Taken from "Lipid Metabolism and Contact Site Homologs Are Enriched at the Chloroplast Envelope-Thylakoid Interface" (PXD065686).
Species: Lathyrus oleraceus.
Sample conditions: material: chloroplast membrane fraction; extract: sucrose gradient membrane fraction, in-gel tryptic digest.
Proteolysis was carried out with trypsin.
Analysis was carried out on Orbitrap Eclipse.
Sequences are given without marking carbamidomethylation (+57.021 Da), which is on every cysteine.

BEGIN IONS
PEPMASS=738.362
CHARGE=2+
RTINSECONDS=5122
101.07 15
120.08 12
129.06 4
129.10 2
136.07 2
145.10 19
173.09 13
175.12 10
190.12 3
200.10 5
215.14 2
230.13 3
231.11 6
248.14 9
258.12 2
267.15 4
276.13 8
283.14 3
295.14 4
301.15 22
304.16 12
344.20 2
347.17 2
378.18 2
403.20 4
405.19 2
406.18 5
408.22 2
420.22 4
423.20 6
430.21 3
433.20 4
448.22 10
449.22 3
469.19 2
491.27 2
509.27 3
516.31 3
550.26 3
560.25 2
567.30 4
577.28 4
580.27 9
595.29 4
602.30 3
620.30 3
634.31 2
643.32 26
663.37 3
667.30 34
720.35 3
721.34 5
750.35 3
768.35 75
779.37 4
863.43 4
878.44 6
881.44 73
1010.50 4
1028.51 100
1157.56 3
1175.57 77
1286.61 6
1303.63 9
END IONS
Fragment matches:
  175.12 y1
  304.16 y2
  433.20 y3
  580.27 y4
  667.30 y5
  768.35 y6
  881.44 y7
  1028.51 y8
  1175.57 y9
  1303.63 y10
  173.09 b2
  301.15 b3
  448.22 b4
  595.29 b5
  750.35 y6-H2O
  863.43 y7-H2O
  1010.50 y8-H2O
  1157.56 y9-H2O
  1286.61 y10-NH3
  643.32 y10-H2O^2
  283.14 b3-H2O
  430.21 b4-H2O
  577.28 b5-H2O
  878.44 b8-H2O
  145.10 a2
  420.22 a4
  567.30 a5
  200.10 internal-AQ
  215.14 internal-LT
  248.14 internal-QF-CO
  267.15 internal-FF-CO
  276.13 internal-QF
  295.14 internal-FF
  347.17 internal-AQF
  423.20 internal-QFF
  101.07 Q immonium
  120.08 F immonium
Top hit: TAQFFLTSFEER
Confidence in the match: almost certain
Formula: C68H98N16O21
Monoisotopic mass: 1474.7092 Da
Matched intensity: 88%
Bonds covered: 10 of 11
Taxon: Pisum sativum
Order taken from the database: T1-A2